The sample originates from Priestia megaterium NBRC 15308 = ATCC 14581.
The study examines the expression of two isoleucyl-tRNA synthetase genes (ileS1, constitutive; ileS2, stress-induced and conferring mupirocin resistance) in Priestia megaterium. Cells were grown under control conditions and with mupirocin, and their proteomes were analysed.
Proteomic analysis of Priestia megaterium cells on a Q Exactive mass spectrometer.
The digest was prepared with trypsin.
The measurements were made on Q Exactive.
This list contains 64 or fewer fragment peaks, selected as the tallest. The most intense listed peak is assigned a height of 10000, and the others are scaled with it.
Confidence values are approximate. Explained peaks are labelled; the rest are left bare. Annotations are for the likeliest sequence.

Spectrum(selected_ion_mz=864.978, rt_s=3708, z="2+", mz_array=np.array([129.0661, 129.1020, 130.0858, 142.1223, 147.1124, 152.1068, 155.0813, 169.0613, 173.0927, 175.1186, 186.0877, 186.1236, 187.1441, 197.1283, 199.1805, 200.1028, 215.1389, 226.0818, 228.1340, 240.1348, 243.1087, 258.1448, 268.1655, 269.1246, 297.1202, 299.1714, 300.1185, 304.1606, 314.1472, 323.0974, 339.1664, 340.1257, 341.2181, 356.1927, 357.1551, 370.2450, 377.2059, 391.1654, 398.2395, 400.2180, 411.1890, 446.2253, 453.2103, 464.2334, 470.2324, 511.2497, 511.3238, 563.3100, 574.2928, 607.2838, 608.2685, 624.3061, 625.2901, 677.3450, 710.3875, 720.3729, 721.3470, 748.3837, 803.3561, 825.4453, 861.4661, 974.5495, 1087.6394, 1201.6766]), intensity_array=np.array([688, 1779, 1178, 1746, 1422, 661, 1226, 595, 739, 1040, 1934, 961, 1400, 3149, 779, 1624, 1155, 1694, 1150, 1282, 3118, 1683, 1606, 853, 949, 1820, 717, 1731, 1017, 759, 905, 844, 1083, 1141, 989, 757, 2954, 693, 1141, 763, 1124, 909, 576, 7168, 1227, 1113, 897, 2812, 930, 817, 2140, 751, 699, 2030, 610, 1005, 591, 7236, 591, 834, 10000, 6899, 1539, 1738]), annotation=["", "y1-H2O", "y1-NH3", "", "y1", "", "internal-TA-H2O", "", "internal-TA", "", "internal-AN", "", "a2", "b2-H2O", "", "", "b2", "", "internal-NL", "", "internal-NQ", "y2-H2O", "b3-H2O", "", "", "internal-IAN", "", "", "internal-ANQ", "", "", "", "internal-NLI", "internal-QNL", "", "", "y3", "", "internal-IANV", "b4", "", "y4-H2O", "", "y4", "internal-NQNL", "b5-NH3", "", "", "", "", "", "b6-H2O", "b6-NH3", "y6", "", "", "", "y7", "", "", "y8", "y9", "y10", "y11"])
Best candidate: LTANQNLIIANVSTEK (prob. 99%)
Modifications: none
Formula: C74H129N21O26
Calculated monoisotopic mass: 1727.9418 Da
Backbone bonds with an ion: 11 of 15
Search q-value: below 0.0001
Taxon: Priestia megaterium
Order not shown by the fragments: L1-T2, A3-N4, N11-V12, T14-E15